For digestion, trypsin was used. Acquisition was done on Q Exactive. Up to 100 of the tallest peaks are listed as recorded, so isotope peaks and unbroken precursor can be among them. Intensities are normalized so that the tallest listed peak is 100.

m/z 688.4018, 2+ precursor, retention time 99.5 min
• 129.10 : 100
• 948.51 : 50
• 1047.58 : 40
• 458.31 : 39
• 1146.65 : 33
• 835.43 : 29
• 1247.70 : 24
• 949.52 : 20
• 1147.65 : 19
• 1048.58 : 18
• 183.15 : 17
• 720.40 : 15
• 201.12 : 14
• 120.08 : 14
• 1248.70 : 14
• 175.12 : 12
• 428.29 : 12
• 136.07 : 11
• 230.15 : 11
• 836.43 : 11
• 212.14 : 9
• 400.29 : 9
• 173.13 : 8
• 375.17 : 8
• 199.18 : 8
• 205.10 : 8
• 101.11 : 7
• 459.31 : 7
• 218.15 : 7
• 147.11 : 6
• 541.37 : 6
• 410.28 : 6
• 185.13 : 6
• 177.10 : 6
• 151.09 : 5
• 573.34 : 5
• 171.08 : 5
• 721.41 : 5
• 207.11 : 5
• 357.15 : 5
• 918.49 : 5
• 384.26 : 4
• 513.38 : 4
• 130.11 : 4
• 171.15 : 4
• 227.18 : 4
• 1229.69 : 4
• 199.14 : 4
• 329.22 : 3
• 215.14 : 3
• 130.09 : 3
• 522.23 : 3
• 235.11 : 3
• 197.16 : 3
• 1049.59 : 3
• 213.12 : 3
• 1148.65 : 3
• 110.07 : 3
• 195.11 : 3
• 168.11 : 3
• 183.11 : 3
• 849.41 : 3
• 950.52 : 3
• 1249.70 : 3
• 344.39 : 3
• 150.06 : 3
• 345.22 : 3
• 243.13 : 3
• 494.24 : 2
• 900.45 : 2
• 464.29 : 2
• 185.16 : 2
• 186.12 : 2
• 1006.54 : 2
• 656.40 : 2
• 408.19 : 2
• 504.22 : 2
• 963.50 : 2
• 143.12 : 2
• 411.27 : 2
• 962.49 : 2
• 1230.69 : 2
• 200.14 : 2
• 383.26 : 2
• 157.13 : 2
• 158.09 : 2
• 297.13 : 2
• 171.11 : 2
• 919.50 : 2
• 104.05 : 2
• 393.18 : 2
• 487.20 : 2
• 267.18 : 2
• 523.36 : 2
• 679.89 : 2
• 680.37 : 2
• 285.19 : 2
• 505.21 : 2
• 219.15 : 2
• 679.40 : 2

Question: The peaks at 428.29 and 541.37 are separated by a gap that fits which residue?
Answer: The gap is 113.08, which matches leucine or isoleucine (L/I), residue mass 113.08.

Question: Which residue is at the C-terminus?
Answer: The residue is arginine (R).

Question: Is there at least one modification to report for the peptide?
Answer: No reportable modification.

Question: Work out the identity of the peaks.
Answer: 948.51: y8, 1047.58: y9, 458.31: y4, 1146.65: y10, 835.43: y7, 1247.70: y11, 949.52: y8 isotope, 1147.65: y10 isotope, 1048.58: y9 isotope, 720.40: y6, 201.12: internal-TV, 120.08: imm. F, 1248.70: y11 isotope, 175.12: y1, 428.29: b4, 230.15: b2, 836.43: y7 isotope, 212.14: b2-H2O, 400.29: a4, 173.13: internal-TV-CO, 101.11: a1, 459.31: y4 isotope, 541.37: b5, 410.28: b4-H2O, 573.34: y5, 721.41: y6 isotope, 918.49: b8, 513.38: a5, 171.15: internal-VV-CO, 1229.69: y11-H2O, 199.14: internal-VV, 329.22: b3, 1049.59: y9 2nd isotope, 213.12: b2-NH3, 1148.65: y10 2nd isotope, 183.11: internal-TV-H2O, 950.52: y8 2nd isotope, 1249.70: y11 2nd isotope, 345.22: y3, 656.40: b6, 143.12: internal-IG-CO, 1230.69: y11-H2O isotope, 158.09: y1-NH3, 171.11: internal-IG, 919.50: b8 isotope, 523.36: b5-H2O, 679.89: precursor-NH3^2, 679.40: precursor-H2O^2

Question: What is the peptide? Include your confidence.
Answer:
1. KTVVIDFDIGLR	0.99

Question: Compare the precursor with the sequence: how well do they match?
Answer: Calc. m/z 688.4008, error +1.4 ppm.